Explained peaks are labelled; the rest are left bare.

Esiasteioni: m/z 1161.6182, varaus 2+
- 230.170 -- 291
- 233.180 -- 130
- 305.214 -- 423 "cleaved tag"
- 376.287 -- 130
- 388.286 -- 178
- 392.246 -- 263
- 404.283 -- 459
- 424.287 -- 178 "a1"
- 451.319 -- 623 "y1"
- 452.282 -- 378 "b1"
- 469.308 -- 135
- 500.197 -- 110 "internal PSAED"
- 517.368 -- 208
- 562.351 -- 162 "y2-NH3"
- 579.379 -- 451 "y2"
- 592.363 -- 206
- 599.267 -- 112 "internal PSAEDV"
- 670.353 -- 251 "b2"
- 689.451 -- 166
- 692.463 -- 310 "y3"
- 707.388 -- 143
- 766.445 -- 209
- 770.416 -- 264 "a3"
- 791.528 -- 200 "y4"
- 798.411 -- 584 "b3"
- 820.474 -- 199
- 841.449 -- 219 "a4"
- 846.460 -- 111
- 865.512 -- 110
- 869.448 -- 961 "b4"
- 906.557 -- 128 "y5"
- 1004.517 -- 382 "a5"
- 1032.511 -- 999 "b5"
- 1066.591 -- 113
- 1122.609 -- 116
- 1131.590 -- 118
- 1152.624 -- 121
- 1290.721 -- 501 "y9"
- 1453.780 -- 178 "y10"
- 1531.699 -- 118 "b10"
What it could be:
1. (tmtpro)-FW(diox)QAYPSAEDVLQK(tmtpro) (confidence 90%)
Mods: a TMTpro tag on the N-terminus, dioxidation on W2 and a TMTpro tag on K14
Calculated monoisotopic mass: 2321.2189 Da
Precursor mass error: +1.3 ppm
Explained intensity: 69%
Cleavages seen: 10 of 13
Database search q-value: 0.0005
Source protein: Ubiquitin-like modifier-activating enzyme 6 (Uba6, Q8C7R4)
Protein's organism: Mus musculus
Neutral mass: 2321.222 Da
Stretches of unproven order: P6-E9

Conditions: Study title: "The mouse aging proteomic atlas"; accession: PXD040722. Sampled organism(s): Mus musculus. Sample conditions: strain: C57BL/6J; genotype: wild type; mixed in run: ages 6, 15, 24 and 30 months. Proteins were digested with trypsin. Acquisition instrument: Orbitrap Fusion Lumos.